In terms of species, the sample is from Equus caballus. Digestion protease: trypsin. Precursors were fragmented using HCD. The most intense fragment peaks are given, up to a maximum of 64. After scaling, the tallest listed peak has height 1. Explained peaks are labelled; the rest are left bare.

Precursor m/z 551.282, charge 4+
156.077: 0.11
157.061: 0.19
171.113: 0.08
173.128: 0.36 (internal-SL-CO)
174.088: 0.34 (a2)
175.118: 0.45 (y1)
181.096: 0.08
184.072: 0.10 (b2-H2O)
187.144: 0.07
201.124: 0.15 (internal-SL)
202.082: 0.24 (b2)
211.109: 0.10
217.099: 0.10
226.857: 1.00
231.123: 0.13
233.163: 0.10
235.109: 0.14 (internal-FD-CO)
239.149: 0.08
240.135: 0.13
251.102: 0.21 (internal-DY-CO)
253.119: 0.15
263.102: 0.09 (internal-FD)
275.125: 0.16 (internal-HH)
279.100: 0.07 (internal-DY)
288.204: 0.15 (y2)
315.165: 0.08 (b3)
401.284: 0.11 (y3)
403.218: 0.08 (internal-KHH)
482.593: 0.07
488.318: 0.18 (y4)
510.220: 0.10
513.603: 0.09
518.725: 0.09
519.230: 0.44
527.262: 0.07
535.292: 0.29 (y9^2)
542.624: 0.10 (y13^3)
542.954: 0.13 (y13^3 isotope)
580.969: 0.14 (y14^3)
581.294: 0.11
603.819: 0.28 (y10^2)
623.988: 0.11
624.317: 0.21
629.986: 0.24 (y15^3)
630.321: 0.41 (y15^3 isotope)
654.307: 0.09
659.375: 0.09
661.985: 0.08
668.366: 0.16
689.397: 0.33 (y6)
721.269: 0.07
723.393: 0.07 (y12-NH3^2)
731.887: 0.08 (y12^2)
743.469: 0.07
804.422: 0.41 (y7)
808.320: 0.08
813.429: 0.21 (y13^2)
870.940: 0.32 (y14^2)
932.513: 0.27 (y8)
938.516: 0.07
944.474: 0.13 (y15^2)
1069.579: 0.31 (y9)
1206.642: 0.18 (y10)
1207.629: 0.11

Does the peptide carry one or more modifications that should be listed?
Negative.

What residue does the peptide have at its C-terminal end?
R (arginine).

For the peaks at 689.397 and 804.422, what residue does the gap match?
Delta = 115.025; match: aspartate (D) (residue mass 115.027).

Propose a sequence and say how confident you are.
NSLFDYQKHHKDSNSLIR (confidence 99%)

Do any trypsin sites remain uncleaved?
2, located after K8 and K11.